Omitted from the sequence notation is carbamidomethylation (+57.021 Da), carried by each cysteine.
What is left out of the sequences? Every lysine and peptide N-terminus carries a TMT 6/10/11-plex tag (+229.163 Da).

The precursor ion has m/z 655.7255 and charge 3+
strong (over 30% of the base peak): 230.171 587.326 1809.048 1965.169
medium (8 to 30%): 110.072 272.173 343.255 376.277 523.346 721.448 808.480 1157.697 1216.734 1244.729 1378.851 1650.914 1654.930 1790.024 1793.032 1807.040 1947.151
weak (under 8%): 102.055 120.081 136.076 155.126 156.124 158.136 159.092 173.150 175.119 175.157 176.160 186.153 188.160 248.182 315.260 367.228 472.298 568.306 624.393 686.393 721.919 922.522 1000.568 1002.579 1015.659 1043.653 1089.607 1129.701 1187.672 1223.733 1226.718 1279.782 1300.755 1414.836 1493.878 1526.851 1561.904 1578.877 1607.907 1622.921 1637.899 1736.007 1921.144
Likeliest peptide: LEDVKNSPTFK
Match probability: 0.99
Other contenders: nothing close
Elemental formula: C81[13C]12H152N17[15N]3O25
Mass error: -0.2 ppm
Bond coverage: 10 of 10
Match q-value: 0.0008
Organism: Homo sapiens
Measured neutral mass: 1964.155 Da
Fragment annotation: imm. E 102.055; imm. F 120.081; whole tag 230.171; a1 315.260; b1 343.255; y1 376.277; b2 472.298; y2 523.346; b3 587.326; y3 624.393; b4 686.393; y4 721.448; b9^2 721.919; y5 808.480; y6 922.522; a5 1015.659; b5 1043.653; a6 1129.701; b6 1157.697; a7 1216.734; b7-H2O 1226.718; b7 1244.729; y7 1279.782; y8 1378.851; y9 1493.878; y10 1622.921; parent 1965.169

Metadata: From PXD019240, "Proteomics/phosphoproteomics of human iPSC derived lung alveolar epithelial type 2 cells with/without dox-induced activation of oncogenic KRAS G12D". The biological material was derived from Homo sapiens. Experimental condition: strain: iPSC line with NKX2-1 GFP and SFTPC tdTomato reporters; material: iPSC-derived alveolar epithelial type 2 cells; genotype: doxycycline-inducible KRAS G12D in AAVS1; extract: whole proteome; tmt mix: doxycycline vs vehicle. The peptides result from digestion with trypsin. Run on Q Exactive HF-X. The software merged each recognised isotope cluster into one peak at charge 1.